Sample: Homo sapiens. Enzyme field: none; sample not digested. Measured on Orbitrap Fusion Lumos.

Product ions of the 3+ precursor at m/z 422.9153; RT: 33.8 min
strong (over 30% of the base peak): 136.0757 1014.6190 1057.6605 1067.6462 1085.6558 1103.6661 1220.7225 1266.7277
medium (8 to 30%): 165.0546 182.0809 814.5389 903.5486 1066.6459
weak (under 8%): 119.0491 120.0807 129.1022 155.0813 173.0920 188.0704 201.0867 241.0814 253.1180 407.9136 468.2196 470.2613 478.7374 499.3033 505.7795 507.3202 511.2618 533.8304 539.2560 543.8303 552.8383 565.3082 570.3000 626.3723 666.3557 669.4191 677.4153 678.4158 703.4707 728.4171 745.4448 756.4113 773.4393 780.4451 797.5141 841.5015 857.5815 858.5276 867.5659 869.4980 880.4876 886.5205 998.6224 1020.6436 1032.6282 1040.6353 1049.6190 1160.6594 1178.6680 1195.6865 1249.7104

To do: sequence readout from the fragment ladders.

For precursor m/z 422.9153 and charge 3+: neutral mass 1265.724 Da.

y series | from C-terminus | start H2O + H+ (19.018):
y1 182.0809: +163.0631 = Y
y2 253.1180: +71.0371 = A
y? 1066.6459: +813.5279 = an open gap
y? 1195.6865: +129.0406 = E
Last y -> MH+ (whole peptide): 71.04 = A

The b ions, taken from the N-terminus, build up from a proton (1.007):
b2 201.0867: +200.0794 = a gap that may be A + E, or C + P (this step gives no order)
b? 626.3723: +425.2856 = an open gap
b? 773.4393: +147.0670 = F
b? 886.5205: +113.0812 = L/I
b? 1014.6190: +128.0985 = K
b? 1085.6558: +71.0368 = A
Step from the last b ion to MH+ less water: 163.06 = Y

From these steps alone: AE(425.2856 Da)FLKAY. Mass does not tell L from I, so L stands for either.

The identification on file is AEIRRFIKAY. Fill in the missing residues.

IRR weighs 425.286, for the gap of 425.2856.
Its calculated mass is 1265.724 Da, and the precursor gives 1265.724.

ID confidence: 0.99
Marked peaks: 182.0809 y1, 253.1180 y2, 1066.6459 y8, 533.8304 y8++, 1195.6865 y9, 201.0867 b2, 626.3723 b5, 773.4393 b6, 886.5205 b7, 1014.6190 b8, 1085.6558 b9, 780.4451 y6-NH3, 1049.6190 y8-NH3, 1178.6680 y9-NH3, 756.4113 b6-NH3, 869.4980 b7-NH3, 499.3033 b8-NH3++, 1067.6462 b9-H2O, 173.0920 a2, 745.4448 a6, 858.5276 a7, 1057.6605 a9, 1266.7277 precursor, 120.0807 F immonium, 136.0757 Y immonium